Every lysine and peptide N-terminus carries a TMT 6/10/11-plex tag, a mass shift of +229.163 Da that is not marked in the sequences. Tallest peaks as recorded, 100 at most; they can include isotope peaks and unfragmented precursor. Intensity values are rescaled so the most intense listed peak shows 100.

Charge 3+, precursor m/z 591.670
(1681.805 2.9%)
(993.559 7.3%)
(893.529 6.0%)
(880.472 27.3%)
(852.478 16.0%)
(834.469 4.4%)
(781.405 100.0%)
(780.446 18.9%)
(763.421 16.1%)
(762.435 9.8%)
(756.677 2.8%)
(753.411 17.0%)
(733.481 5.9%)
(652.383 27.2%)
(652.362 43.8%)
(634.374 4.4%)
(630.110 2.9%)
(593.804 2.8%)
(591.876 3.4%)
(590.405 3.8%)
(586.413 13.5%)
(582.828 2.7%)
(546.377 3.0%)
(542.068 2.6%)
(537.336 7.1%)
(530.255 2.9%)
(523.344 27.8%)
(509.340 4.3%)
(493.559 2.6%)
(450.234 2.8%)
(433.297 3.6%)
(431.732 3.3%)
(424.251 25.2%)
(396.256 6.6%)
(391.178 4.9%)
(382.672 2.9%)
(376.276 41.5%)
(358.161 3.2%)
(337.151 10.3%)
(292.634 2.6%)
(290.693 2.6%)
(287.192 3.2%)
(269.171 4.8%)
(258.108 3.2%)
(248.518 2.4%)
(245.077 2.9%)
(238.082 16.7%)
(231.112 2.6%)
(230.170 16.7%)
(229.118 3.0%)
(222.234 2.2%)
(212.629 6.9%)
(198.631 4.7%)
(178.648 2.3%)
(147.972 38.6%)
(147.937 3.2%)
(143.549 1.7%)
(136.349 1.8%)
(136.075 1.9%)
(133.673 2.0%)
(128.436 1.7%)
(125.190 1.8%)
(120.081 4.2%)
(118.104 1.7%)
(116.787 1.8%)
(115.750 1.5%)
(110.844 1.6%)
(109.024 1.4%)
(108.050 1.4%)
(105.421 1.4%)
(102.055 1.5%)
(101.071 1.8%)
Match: GHLDEVLQEFK (0.99)
Mods: only the fixed ones; Molecular formula: C75[13C]8H131N17[15N]2O23; Calculated mass: 1771.9874 Da; Share of listed intensity explained: 72%; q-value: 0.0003; Source protein: Caspase 10 (CASP10, A0A8C0TGH3); Measured neutral mass: 1771.988 Da
Ion assignments:
101.071,imm. Q
102.055,imm. E
120.081,imm. F
212.629,b2^2
229.118,internal LD
230.170,intact tag
245.077,internal DE
258.108,internal QE
269.171,b3^2
287.192,b1
358.161,internal LDE
376.276,y1
396.256,a2
424.251,b2
431.732,b6-18^2
509.340,a3
523.344,y2
537.336,b3
634.374,y3-18
652.362,b4
652.383,y3
753.411,a5
762.435,y4-18
763.421,y4-17
780.446,y4
781.405,b5
852.478,a6
880.472,b6
893.529,y5
993.559,b7

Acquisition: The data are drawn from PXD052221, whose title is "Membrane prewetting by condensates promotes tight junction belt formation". Material from Canis lupus familiaris was analysed. Conditions of this sample: strain: MDCK-II. Digestion enzyme: trypsin. Instrument: Orbitrap Fusion Lumos.